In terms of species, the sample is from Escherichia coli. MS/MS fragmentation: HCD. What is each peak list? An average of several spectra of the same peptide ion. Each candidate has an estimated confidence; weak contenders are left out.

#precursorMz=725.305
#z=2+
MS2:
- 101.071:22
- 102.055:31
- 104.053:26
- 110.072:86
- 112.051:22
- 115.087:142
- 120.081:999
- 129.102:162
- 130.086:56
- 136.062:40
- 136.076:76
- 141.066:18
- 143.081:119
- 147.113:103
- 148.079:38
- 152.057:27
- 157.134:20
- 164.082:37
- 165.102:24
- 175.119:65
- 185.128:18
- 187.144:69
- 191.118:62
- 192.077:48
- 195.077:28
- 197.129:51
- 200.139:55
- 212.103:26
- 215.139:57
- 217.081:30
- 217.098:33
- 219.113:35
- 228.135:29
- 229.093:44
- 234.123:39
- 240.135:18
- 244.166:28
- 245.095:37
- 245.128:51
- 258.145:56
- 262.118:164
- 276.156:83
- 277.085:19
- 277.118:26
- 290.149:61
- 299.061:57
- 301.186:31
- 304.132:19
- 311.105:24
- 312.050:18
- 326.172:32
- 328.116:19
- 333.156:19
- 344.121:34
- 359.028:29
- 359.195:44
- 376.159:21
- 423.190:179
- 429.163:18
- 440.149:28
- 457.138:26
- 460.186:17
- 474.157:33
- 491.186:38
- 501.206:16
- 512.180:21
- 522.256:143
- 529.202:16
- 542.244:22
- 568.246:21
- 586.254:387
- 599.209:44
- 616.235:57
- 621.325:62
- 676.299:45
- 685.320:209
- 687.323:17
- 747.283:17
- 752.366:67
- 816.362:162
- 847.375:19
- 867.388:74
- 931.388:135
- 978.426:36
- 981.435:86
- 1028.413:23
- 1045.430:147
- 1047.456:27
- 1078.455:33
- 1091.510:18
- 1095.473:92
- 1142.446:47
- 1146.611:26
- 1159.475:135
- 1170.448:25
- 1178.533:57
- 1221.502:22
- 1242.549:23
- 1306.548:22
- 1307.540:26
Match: AAFS[Formyl]NDMVYM[Oxidation]EK - high, 99%
Modified residues: formylation on S4 and oxidation on M10 | Elemental formula: C62H92N14O22S2 | Backbone bonds with an ion: 10 of 11 | Source protein: Biotin carboxylase (accC, P24182) | Location: 191-202 | Organism: Escherichia coli
Interpreted peaks: 120.081 [imm. F], 586.254 [y4], 685.320 [y5], 423.190 [y3], 816.362 [y6], 129.102 [y1-18], 1045.430 [y8], 522.256 [y4-64], 115.087 [a2], 931.388 [y7], 143.081 [b2], 147.113 [y1], 981.435 [y8-64], 276.156 [y2], 136.076 [imm. Y], 867.388 [y7-64], 752.366 [y6-64], 621.325 [y5-64], 191.118 [AF-28 internal], 290.149 [b3], 616.235 [b6-18], 258.145 [y2-18], 130.086 [y1-17], 1142.446 [y9-18], 359.195 [y3-64], 219.113 [AF internal], 102.055 [imm. E], 440.149 [YM[Oxidation]E internal], 104.053 [imm. M], 311.105 [YM[Oxidation] internal], 1028.413 [y8-17], 568.246 [y4-18], 277.085 [M[Oxidation]E internal], 747.283 [b7-18], 460.186 [NDMV internal], 501.206 [b5-18]